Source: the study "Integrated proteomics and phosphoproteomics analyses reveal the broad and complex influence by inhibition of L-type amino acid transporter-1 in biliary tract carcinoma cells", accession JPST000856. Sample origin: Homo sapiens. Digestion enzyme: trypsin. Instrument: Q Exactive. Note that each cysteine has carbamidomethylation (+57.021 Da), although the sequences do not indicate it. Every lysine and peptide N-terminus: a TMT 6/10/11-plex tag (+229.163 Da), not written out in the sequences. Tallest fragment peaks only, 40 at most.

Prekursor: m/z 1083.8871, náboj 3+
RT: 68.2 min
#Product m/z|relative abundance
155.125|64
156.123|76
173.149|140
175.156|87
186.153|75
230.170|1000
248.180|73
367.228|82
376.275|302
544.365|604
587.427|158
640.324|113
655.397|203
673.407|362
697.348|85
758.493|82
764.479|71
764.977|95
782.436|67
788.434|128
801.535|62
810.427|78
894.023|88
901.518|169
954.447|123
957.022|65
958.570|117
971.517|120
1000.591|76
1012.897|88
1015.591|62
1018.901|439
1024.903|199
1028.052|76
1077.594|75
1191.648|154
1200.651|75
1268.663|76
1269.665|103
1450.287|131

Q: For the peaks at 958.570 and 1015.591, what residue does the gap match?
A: The residue matching the gap of 57.021 is glycine (G), residue mass 57.021.

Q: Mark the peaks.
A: {"376.275": "y(1)", "544.365": "y(3)", "673.407": "y(4)", "788.434": "y(5)", "901.518": "y(6)", "1000.591": "y(7)", "764.479": "y(10)^2", "587.427": "b(1)", "758.493": "b(3)", "958.570": "b(5)", "1015.591": "b(6)", "655.397": "y(4)-18", "230.170": "cleaved tag", "764.977": "y(10)^2 13C"}

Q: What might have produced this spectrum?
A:
- KGNAEGS[Phospho]S[Phospho]DEEGKLVIDEPAK (high, 99%)

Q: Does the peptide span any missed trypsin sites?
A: 2, located after K1 and K13.

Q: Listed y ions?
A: y1, y3, y4, y5, y6, y7 and y10.

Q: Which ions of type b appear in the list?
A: b1, b3, b5 and b6.